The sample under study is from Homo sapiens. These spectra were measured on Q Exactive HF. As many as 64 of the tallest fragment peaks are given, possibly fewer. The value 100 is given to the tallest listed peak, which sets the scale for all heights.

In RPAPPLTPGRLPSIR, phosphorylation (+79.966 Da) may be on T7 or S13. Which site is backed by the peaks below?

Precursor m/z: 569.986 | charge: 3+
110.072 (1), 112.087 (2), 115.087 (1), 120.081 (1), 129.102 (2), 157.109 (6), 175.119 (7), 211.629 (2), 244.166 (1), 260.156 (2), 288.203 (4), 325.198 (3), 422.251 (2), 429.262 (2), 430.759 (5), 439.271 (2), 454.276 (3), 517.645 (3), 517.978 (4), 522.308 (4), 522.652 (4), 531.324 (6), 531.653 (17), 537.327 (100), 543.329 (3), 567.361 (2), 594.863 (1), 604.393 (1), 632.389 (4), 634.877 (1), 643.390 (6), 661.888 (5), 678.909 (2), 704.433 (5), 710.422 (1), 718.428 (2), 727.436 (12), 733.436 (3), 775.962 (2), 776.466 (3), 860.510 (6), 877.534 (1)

S13 accounts for b10++ at 522.308 and b7 at 733.436, which T7 cannot do. The modification resides on S13; written in full, RPAPPLTPGRLPS[+79.9663]IR.

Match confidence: 99%
Labelled peaks: 175.119 [y1]; 288.203 [y2]; 325.198 [b3]; 422.251 [b4]; 211.629 [b4++]; 260.156 [b5++]; 632.389 [b6]; 733.436 [b7]; 522.308 [b10++]; 157.109 [y1-H2O]; 454.276 [y4-H3PO4]; 567.361 [y5-H3PO4]; 877.534 [y8-H3PO4]; 439.271 [y8-H3PO4++]; 594.863 [y11-H3PO4++]; 643.390 [y12-H3PO4++]; 678.909 [y13-H3PO4++]; 727.436 [y14-H3PO4++]; 661.888 [b13-H3PO4++]; 718.428 [b14-H3PO4++]; 604.393 [a6]; 537.327 [prec-H3PO4+++]; 112.087 [imm(R-NH3)]